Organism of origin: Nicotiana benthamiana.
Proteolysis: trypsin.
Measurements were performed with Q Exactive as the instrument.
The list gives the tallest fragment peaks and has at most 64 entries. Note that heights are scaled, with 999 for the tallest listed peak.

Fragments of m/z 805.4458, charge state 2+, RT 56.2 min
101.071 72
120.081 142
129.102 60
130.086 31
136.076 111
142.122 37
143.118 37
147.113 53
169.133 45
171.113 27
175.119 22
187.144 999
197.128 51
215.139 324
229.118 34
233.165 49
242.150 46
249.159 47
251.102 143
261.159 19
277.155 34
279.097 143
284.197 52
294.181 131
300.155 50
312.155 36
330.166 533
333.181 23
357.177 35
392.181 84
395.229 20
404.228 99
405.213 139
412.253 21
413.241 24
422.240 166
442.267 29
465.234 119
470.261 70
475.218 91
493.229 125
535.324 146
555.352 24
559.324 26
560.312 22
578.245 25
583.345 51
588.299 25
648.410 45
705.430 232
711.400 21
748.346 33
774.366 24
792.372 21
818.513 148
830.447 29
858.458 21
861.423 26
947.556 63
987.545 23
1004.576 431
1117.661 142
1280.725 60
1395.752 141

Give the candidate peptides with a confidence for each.
TIDYLGEIGLIQFK
Estimated confidence: near certain, 99%

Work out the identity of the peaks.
{"101.071": "Q immonium", "120.081": "F immonium", "129.102": "y1-H2O", "130.086": "y1-NH3", "136.076": "Y immonium", "143.118": "int LG-CO", "147.113": "y1", "171.113": "int LG", "187.144": "a2", "197.128": "b2-H2O", "215.139": "b2", "229.118": "int ID", "242.150": "int IQ", "251.102": "int DY-CO", "277.155": "y2-NH3", "279.097": "int DY", "284.197": "int IGL", "294.181": "y2", "300.155": "int LGE", "312.155": "b3-H2O", "330.166": "b3", "357.177": "int GEIG", "392.181": "int IDY", "404.228": "y3-H2O", "405.213": "y3-NH3", "412.253": "int GLIQ", "413.241": "int LGEI", "422.240": "y3", "465.234": "a4", "475.218": "b4-H2O", "493.229": "b4", "535.324": "y4", "588.299": "b5-H2O", "648.410": "y5", "705.430": "y6", "774.366": "b7-H2O", "792.372": "b7", "818.513": "y7", "947.556": "y8", "987.545": "y9-NH3", "1004.576": "y9", "1117.661": "y10", "1280.725": "y11", "1395.752": "y12"}